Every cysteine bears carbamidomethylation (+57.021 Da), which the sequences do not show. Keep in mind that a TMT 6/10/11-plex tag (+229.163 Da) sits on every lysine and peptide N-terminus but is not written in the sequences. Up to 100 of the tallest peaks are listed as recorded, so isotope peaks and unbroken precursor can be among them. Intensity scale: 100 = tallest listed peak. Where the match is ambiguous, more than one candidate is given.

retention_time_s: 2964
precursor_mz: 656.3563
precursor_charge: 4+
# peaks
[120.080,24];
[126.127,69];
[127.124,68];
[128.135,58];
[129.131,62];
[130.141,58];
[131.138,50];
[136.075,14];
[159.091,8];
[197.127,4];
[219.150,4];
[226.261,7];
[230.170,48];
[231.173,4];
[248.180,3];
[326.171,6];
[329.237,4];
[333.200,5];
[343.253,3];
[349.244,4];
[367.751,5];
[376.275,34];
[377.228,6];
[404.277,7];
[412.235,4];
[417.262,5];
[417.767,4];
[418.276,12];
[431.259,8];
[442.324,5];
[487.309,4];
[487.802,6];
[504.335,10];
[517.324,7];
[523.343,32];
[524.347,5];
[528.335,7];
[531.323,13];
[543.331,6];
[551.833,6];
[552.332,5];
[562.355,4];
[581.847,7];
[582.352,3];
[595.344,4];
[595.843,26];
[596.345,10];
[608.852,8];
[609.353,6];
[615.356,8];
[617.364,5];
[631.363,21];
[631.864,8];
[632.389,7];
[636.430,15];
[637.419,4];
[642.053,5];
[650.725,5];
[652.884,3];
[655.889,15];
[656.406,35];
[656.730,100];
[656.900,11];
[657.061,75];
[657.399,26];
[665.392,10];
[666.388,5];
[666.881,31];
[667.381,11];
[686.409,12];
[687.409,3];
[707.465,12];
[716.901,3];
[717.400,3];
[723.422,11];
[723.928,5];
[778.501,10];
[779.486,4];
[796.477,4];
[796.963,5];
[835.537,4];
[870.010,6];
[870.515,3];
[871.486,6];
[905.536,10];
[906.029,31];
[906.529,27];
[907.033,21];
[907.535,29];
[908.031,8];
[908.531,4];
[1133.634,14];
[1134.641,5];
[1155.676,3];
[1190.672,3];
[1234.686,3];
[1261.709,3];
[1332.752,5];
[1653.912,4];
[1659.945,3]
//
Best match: NLAHPVIQNFSYETFQQK (near certain)
Mods: only the fixed ones; Elemental formula: C115[13C]8H186N28[15N]2O33; Theoretical neutral mass: 2621.4008 Da; Matched intensity: 40%; Source protein: Telomeric repeat-binding factor 2 (TERF2, Q15554); Protein's organism: Homo sapiens; Order taken from the database: N1-A3, P5-V6, F10-F15
Assigned peaks: 120.080 is immonium F; 126.127 is reporter ion; 127.124 is reporter ion; 128.135 is reporter ion; 129.131 is reporter ion; 130.141 is reporter ion; 131.138 is reporter ion; 136.075 is immonium Y; 230.170 is intact tag; 231.173 is intact tag+i; 333.200 is b4^2; 376.275 is y1; 431.259 is b6^2; 487.309 is y2-17; 487.802 is b7^2; 504.335 is y2; 528.335 is b3; 551.833 is b8^2; 552.332 is b8^2+i; 608.852 is b9^2; 609.353 is b9^2+i; 632.389 is y3; 665.392 is b4; 716.901 is b11-18^2; 717.400 is b11-17^2

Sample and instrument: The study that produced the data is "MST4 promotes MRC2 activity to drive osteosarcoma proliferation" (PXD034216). Organism of origin: Homo sapiens. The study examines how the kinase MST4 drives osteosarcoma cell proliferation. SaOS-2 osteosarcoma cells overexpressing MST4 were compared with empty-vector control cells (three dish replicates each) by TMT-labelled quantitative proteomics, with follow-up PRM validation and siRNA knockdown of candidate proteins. Conditions of this sample: strain: SaOS-2; material: osteosarcoma cells; tmt mix: MST4 overexpression and empty vector control, three replicates each. Protease for the digest: trypsin. Mass spectrometer: Orbitrap Fusion. Fragmentation method: HCD.